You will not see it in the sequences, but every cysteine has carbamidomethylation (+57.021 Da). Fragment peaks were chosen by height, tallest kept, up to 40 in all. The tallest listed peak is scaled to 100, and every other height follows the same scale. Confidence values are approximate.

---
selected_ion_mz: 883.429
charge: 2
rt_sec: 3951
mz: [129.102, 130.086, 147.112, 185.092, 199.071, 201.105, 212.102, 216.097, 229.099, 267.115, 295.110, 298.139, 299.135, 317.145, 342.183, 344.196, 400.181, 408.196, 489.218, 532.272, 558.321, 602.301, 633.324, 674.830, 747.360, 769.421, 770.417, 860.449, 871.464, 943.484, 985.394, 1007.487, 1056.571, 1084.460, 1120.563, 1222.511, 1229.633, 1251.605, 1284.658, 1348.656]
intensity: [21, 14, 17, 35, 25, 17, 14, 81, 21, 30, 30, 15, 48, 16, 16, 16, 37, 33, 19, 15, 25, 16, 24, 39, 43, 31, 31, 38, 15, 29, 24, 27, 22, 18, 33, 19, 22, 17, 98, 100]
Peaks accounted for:
y1 +K 147.112
y4 +EQQ 532.272
y5 +T 633.324
y6 +N 747.360
y7 +I 860.449
y8 +M(+15.99) 1007.487
y9 +L 1120.563
y10 +M 1251.605
y11 +P 1348.656
y11²⁺ 674.830
b2 +SQ 216.097
b3 +T 317.145
y1-H2O 129.102
y1-NH3 130.086
y8-CH4SO 943.484
y9-CH4SO 1056.571
y11-CH4SO 1284.658
b2-NH3 199.071
b3-H2O 299.135
b4-H2O 400.181
PM-CO internal 201.105
PM internal 229.099
PML internal 342.183
PMLM(+15.99) internal 489.218
PMLM(+15.99)I internal 602.301
Hits: {"SQTTPMLM(+15.99)INTEQQK": 0.99}
Modified residues: oxidation on M8
Calculated mass: 1764.8386 Da
Intensity explained: 70%
Protein match: NOTCH3 (MEDL_51321, A0A8S3U9R7)
Protein positions: 450-464

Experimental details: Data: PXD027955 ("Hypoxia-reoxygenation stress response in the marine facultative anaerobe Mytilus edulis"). This sample is of Mytilus edulis origin. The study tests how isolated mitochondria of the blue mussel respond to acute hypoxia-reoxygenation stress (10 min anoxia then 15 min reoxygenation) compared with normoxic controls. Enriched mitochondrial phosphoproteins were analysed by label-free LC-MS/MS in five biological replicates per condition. The sample: material: digestive gland mitochondria; extract: phosphoprotein enrichment; treatment: hypoxia-reoxygenation (10 min anoxia, 15 min reoxygenation). The enzyme used for digestion was trypsin. Data were collected on Q Exactive.